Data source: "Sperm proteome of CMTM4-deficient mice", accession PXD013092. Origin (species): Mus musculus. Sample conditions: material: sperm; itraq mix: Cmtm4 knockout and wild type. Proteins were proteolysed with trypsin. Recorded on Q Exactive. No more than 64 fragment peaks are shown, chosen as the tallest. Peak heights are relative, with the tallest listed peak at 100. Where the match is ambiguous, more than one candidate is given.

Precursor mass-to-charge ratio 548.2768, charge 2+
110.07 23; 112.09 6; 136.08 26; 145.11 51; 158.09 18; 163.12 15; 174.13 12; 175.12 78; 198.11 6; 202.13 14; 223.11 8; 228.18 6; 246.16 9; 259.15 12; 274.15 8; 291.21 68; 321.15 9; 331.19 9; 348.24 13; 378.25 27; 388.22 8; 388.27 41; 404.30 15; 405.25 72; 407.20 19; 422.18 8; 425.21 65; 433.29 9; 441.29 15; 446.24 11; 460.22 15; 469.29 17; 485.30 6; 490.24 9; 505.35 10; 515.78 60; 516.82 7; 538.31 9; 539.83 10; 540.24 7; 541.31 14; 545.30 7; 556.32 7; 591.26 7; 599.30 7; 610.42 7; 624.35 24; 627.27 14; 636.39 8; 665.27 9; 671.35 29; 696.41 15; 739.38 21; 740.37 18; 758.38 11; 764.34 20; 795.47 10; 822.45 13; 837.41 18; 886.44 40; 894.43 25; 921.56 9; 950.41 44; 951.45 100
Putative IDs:
- (itraq4)-GGPLSDSYR, probability 90%
Modifications: an iTRAQ 4-plex tag on the N-terminus
Elemental formula: C44[13C]3H74N13[15N]O16
Precursor mass error: -8.0 ppm
Share of listed intensity explained: 35%
Bonds covered: 7 of 8
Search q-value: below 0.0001
Precursor neutral mass: 1094.539 Da
Peak annotations: immonium R-NH3 112.09; immonium Y 136.08; cleaved tag 145.11; y1-NH3 158.09; a1 174.13; y1 175.12; b1 202.13; b2 259.15; y2-NH3 321.15; y3-H2O 407.20; y3 425.21; a4 441.29; b4 469.29; b5-H2O 538.31; y4 540.24; b5 556.32; y5 627.27; b6 671.35; b7 758.38; y7 837.41; y8 894.43